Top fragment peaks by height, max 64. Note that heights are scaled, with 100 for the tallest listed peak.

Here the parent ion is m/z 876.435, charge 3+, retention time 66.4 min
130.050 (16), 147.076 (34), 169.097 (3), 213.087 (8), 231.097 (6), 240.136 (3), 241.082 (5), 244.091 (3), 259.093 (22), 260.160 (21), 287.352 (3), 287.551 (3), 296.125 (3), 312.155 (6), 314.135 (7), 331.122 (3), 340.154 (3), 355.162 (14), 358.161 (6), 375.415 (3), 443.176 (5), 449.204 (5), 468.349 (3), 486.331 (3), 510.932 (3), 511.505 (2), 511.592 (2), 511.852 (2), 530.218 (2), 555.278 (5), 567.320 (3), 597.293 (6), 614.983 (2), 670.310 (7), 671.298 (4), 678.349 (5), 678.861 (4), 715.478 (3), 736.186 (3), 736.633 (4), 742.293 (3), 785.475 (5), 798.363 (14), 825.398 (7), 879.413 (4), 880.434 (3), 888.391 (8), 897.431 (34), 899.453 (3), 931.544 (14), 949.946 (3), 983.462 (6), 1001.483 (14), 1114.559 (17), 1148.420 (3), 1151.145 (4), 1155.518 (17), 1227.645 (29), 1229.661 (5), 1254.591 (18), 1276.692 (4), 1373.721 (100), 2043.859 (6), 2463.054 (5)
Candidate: EEVPAADLSDQVPDTESETKILLQ
Probability: 0.90
PTMs: none | Share of listed intensity explained: 60% | Source protein: Complement C3 (C3, Q2UVX4) | Taxon: Bos taurus | Precursor neutral mass: 2626.283 Da
Fragment annotation: 1373.721 is y12, 147.076 is y1, 259.093 is b2, 260.160 is y2, 1254.591 is b12, 1155.518 is b11, 130.050 is y1-NH3, 355.162 is int PAAD, 931.544 is y8, 213.087 is int PD, 825.398 is b8, 314.135 is int PDT, 231.097 is a2, 597.293 is b6, 358.161 is b3, 312.155 is int VPD, 555.278 is int PAADLS, 241.082 is b2-H2O, 443.176 is int PDTE, 678.349 is y12-H2O++, 331.122 is int SDQ, 715.478 is y6, 296.125 is int PDT-H2O, 244.091 is int DQ, 240.136 is int PAA, 340.154 is b3-H2O, 486.331 is y4, 169.097 is int PA

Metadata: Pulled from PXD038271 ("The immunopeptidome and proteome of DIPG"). The sample material stems from Homo sapiens. Immunopeptidomics of patient-derived diffuse intrinsic pontine glioma (DIPG) cell lines to find HLA class I-presented peptide targets for immunotherapy. Four HLA-A*02:01-positive cell lines were lysed and HLA complexes captured sequentially, first with the anti-HLA-A2 antibody BB7.2, then with the pan class I antibody W6/32, giving one run per antibody per line. No protease digestion was performed before the peptides were measured.